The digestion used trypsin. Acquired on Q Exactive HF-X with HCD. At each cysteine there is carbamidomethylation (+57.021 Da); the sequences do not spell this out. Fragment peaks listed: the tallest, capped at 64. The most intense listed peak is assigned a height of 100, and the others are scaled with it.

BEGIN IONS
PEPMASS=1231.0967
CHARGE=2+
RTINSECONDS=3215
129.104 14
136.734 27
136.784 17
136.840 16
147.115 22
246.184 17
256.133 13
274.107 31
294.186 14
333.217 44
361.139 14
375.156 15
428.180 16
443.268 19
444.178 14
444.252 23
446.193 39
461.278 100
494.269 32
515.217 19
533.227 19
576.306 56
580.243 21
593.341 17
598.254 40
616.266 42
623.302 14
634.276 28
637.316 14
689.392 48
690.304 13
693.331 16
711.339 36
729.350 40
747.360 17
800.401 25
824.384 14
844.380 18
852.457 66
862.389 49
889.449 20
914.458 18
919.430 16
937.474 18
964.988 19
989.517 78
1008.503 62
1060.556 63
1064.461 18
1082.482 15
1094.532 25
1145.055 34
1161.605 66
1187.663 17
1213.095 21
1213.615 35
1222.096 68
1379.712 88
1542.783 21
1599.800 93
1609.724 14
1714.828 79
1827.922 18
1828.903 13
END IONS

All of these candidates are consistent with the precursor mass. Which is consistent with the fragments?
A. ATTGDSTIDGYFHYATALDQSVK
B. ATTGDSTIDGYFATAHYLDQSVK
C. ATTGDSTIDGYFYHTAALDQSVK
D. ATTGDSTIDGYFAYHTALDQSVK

B fits best. Matches (b and y ions) = 23 for A, 28 for B, 23 for C and 24 for D.

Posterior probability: 99%
Peak identities: 129.104 (y1-H2O) | 147.115 (y1) | 246.184 (y2) | 256.133 (b3-H2O) | 274.107 (TGD internal) | 333.217 (y3) | 361.139 (TGDS internal) | 375.156 (TTGD internal) | 428.180 (b5-H2O) | 443.268 (y4-H2O) | 444.252 (y4-NH3) | 446.193 (b5) | 461.278 (y4) | 515.217 (b6-H2O) | 533.227 (b6) | 576.306 (y5) | 616.266 (b7-H2O) | 634.276 (b7) | 689.392 (y6) | 729.350 (b8-H2O) | 747.360 (b8) | 800.401 (y14++) | 844.380 (b9-H2O) | 852.457 (y7) | 862.389 (b9) | 914.458 (y16++) | 964.988 (y17++) | 989.517 (y8) | 1008.503 (y18++) | 1060.556 (y9) | 1064.461 (b11-H2O) | 1082.482 (b11) | 1094.532 (y20++) | 1145.055 (y21++) | 1161.605 (y10) | 1222.096 (prec-H2O++) | 1379.712 (y12) | 1542.783 (y13) | 1599.800 (y14) | 1609.724 (b16) | 1714.828 (y15) | 1827.922 (y16)